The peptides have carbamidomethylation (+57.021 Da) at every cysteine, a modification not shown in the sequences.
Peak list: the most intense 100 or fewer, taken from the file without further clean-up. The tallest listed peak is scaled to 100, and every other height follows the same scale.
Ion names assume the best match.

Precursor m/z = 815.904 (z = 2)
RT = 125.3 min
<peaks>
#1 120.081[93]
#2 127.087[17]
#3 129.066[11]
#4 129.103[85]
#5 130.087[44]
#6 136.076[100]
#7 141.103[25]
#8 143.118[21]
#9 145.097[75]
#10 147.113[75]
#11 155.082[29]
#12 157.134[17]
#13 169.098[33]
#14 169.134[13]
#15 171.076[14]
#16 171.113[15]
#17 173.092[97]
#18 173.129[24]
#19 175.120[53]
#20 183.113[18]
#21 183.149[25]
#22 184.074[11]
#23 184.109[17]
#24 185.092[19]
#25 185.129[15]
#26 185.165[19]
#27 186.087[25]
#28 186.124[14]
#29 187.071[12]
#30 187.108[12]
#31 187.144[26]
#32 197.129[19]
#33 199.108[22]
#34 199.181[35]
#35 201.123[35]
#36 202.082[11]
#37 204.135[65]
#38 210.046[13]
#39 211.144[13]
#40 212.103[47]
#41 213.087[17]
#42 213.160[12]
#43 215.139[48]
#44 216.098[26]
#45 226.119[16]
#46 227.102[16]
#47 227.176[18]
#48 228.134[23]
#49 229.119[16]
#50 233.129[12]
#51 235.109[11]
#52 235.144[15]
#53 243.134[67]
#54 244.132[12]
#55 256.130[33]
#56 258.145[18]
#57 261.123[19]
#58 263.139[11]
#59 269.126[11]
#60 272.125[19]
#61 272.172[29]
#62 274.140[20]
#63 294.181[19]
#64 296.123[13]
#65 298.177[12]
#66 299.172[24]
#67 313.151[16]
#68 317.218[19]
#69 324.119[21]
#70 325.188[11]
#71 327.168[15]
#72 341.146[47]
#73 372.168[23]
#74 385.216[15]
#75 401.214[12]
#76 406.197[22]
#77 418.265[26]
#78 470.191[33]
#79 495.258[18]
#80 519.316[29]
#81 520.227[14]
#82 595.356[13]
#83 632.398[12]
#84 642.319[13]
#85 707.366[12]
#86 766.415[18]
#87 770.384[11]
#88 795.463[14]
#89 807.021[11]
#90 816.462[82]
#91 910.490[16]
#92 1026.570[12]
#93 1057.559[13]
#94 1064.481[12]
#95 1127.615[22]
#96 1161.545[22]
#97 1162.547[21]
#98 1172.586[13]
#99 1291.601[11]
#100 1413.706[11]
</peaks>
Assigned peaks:
| m/z | ion |
|---|---|
| 147.113 | y1 |
| 204.135 | y2 |
| 317.218 | y3 |
| 418.265 | y4 |
| 519.316 | y5 |
| 632.398 | y6 |
| 795.463 | y7 |
| 910.490 | y8 |
| 1057.559 | y9 |
| 1172.586 | y10 |
| 173.092 | b2 |
| 274.140 | b3 |
| 129.103 | y1-H2O |
| 130.087 | y1-NH3 |
| 186.124 | y2-H2O |
| 187.108 | y2-NH3 |
| 155.082 | b2-H2O |
| 256.130 | b3-H2O |
| 327.168 | b4-H2O |
| 145.097 | a2 |
| 226.119 | internal ATA-H2O |
| 244.132 | internal ATA |
| 120.081 | immonium F |
| 136.076 | immonium Y |
Proposed peptide: TATANDFDYLTTIGK
Estimated confidence: 99%
Elemental formula: C72H111N17O26
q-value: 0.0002
From protein: Serine/threonine-protein kinase sgk-1 (sgk-1, Q2PJ68)
Position in protein: 129-143
Protein's organism: Caenorhabditis elegans
Measured neutral mass: 1629.793 Da
Residues the ladder does not order: T1-A2, A4-N5

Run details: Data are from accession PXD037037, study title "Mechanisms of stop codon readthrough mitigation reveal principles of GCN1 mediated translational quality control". Organisms in this study: Caenorhabditis elegans and Homo sapiens. Digestion protease: trypsin. Acquired on Q Exactive HF with HCD.